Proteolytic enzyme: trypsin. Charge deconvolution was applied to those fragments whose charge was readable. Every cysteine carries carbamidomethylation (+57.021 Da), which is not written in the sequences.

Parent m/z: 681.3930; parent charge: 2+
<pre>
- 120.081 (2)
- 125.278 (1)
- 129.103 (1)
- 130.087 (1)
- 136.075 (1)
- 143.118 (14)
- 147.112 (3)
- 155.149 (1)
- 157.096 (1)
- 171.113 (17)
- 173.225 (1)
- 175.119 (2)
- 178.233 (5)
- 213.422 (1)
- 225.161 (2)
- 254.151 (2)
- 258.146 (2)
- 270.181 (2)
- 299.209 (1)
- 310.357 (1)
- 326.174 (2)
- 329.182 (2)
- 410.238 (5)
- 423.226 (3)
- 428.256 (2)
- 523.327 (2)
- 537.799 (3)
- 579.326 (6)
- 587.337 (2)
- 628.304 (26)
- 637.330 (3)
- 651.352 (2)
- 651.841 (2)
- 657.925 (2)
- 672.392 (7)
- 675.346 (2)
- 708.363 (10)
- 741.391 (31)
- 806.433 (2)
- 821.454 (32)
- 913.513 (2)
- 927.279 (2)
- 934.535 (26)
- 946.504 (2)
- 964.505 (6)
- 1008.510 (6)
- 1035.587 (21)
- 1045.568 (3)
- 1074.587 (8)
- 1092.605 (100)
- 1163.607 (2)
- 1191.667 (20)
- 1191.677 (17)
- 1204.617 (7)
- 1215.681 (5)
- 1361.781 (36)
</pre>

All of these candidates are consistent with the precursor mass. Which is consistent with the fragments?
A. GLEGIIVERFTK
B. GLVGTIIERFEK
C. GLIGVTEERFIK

GLVGTIIERFEK, labeled B.

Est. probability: 99%
Annotated peaks: y1 = 147.11, y3 = 423.23, y4 = 579.33, y5 = 708.36, y6 = 821.45, y7 = 934.54, y8 = 1035.59, y9 = 1092.61, y10 = 1191.68, b2 = 171.11, b3 = 270.18, b5 = 428.26, b11 = 1215.68, y1-18 = 129.10, y1-17 = 130.09, y2-18 = 258.15, y9-18 = 1074.59, y9-18^2 = 537.80, y10-18^2 = 587.34, b5-18 = 410.24, b6-18 = 523.33, a2 = 143.12, parent-18^2 = 672.39, parent = 1361.78, int VG = 157.10, F immonium = 120.08